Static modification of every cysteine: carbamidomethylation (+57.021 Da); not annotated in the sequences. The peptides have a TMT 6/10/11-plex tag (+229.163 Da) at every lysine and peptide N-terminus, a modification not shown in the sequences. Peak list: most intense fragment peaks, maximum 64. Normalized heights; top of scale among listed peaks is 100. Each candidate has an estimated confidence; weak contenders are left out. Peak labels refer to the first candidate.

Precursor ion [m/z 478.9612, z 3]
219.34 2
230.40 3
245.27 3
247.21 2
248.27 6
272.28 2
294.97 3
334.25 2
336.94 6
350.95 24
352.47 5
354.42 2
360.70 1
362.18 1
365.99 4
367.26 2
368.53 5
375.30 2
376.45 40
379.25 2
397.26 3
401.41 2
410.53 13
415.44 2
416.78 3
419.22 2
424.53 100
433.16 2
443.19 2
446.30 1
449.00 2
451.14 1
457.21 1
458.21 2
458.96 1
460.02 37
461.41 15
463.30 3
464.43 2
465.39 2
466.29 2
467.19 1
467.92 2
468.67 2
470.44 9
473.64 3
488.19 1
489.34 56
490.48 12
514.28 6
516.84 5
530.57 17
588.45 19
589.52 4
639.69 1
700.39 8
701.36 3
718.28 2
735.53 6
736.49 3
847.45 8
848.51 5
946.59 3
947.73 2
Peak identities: {"245.27": "y2 2+", "350.95": "b3 2+", "376.45": "y1", "424.53": "b4 2+", "461.41": "y5 2+", "489.34": "y2", "490.48": "y2 isotope", "514.28": "b2", "530.57": "b6 2+", "588.45": "y3", "589.52": "y3 isotope", "700.39": "b3", "701.36": "b3 isotope", "735.53": "y4", "736.49": "y4 isotope", "847.45": "b4", "848.51": "b4 isotope", "946.59": "b5", "947.73": "b5 isotope"}
Peptide call: HFWFVIK
Certainty: near certain, 99%
Mass error: +2.0 ppm | Matched intensity: 67% | Protein: FYVE, RhoGEF and PH domain-containing protein 6 (FGD6, Q6ZV73) | Location: 1352-1358 | Neutral mass: 1433.862 Da | Residues whose order the peaks leave open: H1-F2

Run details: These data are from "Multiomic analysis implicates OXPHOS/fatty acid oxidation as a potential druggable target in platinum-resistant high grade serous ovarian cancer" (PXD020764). Biological source: Homo sapiens. Paired high grade serous ovarian cancer cell lines taken from three patients before and after acquiring platinum resistance were treated with carboplatin (8 and 24 hours) or vehicle, in biological triplicate, and profiled by multiomics to find pathways linked to resistance. These runs are the acetylome of the cell lines, multiplexed as six TMT-10plex groups, each with a pooled bridge channel. Conditions of this sample: material: cells; health: high grade serous ovarian cancer; extract: acetyl-lysine peptide enrichment (acetylome); multiplexed conditions: cell line pairs (platinum-sensitive and resistant), carboplatin 8 h, 24 h or vehicle, plus bridge channel. Digestion was done with trypsin. The instrument was Orbitrap Fusion, and the fragmentation method was CID. The fragment scans are low resolution (about ±0.5 m/z).